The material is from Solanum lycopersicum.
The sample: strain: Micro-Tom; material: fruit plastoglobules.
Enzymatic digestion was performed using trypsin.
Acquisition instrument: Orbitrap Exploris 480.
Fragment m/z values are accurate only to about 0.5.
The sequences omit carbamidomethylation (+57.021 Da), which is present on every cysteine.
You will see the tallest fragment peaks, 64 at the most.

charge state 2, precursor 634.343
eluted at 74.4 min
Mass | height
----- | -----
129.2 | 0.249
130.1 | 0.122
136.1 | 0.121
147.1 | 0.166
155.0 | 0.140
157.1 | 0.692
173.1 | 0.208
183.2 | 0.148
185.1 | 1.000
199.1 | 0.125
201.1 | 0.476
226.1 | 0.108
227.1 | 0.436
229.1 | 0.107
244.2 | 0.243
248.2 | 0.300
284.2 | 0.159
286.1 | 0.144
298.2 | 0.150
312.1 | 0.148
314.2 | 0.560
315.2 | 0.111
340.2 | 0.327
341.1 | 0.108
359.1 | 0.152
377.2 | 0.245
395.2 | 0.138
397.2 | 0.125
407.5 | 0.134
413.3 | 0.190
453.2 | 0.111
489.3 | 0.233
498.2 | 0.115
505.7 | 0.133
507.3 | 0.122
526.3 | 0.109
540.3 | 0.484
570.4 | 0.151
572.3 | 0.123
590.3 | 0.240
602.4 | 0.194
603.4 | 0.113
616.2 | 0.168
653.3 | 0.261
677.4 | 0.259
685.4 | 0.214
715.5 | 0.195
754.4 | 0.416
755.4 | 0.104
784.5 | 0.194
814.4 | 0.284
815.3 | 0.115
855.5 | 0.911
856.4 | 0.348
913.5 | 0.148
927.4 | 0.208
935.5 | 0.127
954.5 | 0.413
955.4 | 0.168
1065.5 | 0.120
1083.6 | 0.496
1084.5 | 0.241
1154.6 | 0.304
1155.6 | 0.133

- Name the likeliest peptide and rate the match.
  LAEVTTLYETK - 0.99

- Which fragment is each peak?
  129.2 (y1-H2O), 136.1 (immonium Y), 147.1 (y1), 157.1 (a2), 185.1 (b2), 248.2 (y2), 286.1 (a3), 314.2 (b3), 377.2 (y3), 395.2 (b4-H2O), 413.3 (b4), 540.3 (y4), 653.3 (y5), 754.4 (y6), 755.4 (y6 13C), 855.5 (y7), 856.4 (y7 13C), 954.5 (y8), 955.4 (y8 13C), 1083.6 (y9), 1084.5 (y9 13C), 1154.6 (y10), 1155.6 (y10 13C)

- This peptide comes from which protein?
  GB1/RHD3-type G domain-containing protein (A0A3Q7FU49), residues 500 to 510.

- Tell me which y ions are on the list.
  y1, y2, y3, y4, y5, y6, y7, y8, y9 and y10.

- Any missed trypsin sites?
  No site was missed.